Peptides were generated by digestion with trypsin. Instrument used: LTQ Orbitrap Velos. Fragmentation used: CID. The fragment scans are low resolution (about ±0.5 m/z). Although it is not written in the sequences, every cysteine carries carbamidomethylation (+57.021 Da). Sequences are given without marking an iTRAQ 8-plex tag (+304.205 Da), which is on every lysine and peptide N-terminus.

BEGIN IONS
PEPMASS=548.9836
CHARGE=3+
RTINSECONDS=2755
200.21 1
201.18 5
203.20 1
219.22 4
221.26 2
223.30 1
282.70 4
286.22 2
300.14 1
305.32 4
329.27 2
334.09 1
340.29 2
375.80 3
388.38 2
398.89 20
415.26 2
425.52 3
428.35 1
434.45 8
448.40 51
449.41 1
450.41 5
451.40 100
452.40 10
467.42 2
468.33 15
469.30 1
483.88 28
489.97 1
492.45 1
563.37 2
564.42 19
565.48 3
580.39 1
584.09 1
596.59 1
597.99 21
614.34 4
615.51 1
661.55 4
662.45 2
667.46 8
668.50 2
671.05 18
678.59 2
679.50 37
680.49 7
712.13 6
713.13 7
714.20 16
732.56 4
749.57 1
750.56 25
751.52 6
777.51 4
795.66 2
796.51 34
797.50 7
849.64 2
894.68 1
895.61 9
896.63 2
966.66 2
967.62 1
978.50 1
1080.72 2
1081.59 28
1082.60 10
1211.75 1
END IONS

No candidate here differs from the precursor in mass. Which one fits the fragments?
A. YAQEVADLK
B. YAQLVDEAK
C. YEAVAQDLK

YAQEVADLK, labeled A. Matched ions (b and y): 17 for A, 5 for B and 9 for C.

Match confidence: confident, 99%
Annotation: 282.70 -> y2++; 375.80 -> y4++; 398.89 -> b4++; 425.52 -> y5++; 434.45 -> y1-NH3; 448.40 -> b5++; 451.40 -> y1; 452.40 -> y1 isotope; 468.33 -> b1; 469.30 -> b1 isotope; 483.88 -> b6++; 564.42 -> y2; 565.48 -> y2 isotope; 597.99 -> b8++; 661.55 -> y3-H2O; 662.45 -> y3-H2O isotope; 667.46 -> b3; 668.50 -> b3 isotope; 679.50 -> y3; 680.49 -> y3 isotope; 732.56 -> y4-H2O; 750.56 -> y4; 751.52 -> y4 isotope; 796.51 -> b4; 797.50 -> b4 isotope; 849.64 -> y5; 895.61 -> b5; 896.63 -> b5 isotope; 966.66 -> b6; 967.62 -> b6 isotope; 1081.59 -> b7; 1082.60 -> b7 isotope